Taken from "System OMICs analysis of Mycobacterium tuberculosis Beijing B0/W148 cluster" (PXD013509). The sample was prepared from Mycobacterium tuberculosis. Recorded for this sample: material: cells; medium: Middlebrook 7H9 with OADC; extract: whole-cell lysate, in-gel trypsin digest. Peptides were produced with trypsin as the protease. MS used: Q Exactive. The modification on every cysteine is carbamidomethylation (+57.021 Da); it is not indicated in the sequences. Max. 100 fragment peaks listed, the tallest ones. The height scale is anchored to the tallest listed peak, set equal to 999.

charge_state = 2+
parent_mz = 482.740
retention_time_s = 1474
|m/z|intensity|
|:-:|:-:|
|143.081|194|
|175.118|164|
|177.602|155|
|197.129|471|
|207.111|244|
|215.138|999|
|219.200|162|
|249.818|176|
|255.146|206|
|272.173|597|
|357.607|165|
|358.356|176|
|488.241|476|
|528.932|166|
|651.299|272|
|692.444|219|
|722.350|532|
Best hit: EIAYSEPR - 99%
Mods: none
Calculated mass: 963.4662 Da
Explained intensity: 60%
Bonds covered: 5 of 7
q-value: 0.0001
Stretches of unproven order: E1-I2, S5-E6
Interpreted peaks: 175.118 -> y1 | 215.138 -> a2 | 255.146 -> y2-NH3 | 272.173 -> y2 | 488.241 -> y4 | 651.299 -> y5 | 722.350 -> y6